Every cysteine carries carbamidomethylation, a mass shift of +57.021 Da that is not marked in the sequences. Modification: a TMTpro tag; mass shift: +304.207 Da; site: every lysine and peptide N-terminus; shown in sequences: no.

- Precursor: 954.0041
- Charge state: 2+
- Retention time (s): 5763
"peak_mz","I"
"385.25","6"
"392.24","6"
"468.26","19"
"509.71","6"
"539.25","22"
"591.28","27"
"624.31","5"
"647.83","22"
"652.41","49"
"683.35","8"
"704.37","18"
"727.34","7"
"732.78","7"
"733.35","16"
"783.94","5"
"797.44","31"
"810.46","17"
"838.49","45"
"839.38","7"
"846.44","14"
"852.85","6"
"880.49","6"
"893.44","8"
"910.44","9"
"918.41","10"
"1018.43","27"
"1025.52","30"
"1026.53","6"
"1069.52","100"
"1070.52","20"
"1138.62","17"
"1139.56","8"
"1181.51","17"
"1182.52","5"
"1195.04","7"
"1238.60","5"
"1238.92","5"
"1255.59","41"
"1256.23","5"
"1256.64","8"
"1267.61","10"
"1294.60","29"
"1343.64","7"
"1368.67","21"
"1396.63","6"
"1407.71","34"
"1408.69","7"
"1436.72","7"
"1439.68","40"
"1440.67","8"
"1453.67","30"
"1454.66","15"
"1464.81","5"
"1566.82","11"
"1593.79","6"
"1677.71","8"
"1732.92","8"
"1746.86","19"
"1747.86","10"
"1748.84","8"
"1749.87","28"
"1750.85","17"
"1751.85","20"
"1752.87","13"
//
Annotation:
- y9, 1069.52
- y10, 1255.59
- y11, 1368.67
- y12, 1439.68
- b1, 468.26
- b2, 539.25
- b3, 652.41
- b4, 838.49
- b7, 1139.56
- b12, 1732.92
- y10-NH3, 1238.60
- a3, 624.31
- a4, 810.46
- b4 iso1, 839.38
- y9 iso1, 1070.52
- y12 iso1, 1440.67
Top hit: YALWPFGYTTVER (0.99)
Modifications: only the fixed ones
Molecular formula: C86[13C]7H132N18[15N]2O23
Calculated monoisotopic mass: 1905.9950 Da
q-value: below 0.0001
Protein: Putative CONSERVED INTEGRAL MEMBRANE PROTEIN (KY5_4760, A0A291QDY3)
Species: Streptomyces formicae
Residues whose order the peaks leave open: P5-G7, Y8-E12

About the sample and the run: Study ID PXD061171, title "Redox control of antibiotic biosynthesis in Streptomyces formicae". The origin of the sample is Streptomyces formicae. Sample conditions: material: whole-cell biomass; medium: SFM agar; time: 5 days growth. Proteins were cut into peptides with trypsin. Instrument and fragmentation method: Orbitrap Eclipse, CID. Fragment tolerance: 0.5 m/z.